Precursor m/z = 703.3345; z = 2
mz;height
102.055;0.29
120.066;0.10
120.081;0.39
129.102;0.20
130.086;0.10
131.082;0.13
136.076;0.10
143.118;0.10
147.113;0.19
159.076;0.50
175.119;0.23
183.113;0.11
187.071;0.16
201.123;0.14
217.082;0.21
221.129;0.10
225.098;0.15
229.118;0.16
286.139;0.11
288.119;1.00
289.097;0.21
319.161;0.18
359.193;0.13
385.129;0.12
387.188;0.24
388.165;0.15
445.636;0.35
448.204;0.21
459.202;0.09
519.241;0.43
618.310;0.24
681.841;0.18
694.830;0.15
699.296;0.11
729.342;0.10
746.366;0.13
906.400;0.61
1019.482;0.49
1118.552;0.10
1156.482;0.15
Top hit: TGEVIC[+57.0215]QVAEGDK 99%
Mods: carbamidomethylation on C6
Molecular formula: C57H96N16O23S
Theoretical neutral mass: 1404.6555 Da
Mass error: -0.7 ppm
Matched intensity: 71%
Cleavages seen: 10 of 12
Fragment assignments: 102.055 is imm. E; 129.102 is y1-H2O; 130.086 is y1-NH3; 131.082 is a2; 147.113 is y1; 159.076 is b2; 187.071 is internal-GE; 201.123 is internal-EV-CO; 229.118 is internal-EV; 286.139 is internal-GEV; 288.119 is b3; 289.097 is internal-C[+57.0215]Q; 319.161 is y3; 359.193 is a4; 387.188 is b4; 388.165 is internal-C[+57.0215]QV; 448.204 is y4; 459.202 is internal-C[+57.0215]QVA; 519.241 is y5; 618.310 is y6; 729.342 is y7-NH3; 746.366 is y7; 906.400 is y8; 1019.482 is y9; 1118.552 is y10

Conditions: The sample material stems from Homo sapiens. Experimental condition: clinical group: histologically normal; time: adult; material: adrenal gland; extract: basic reversed-phase peptide fractionation; method: basic reversed-phase fractionation, LTQ Orbitrap Velos; fraction: 30. Acquired with HCD fragmentation.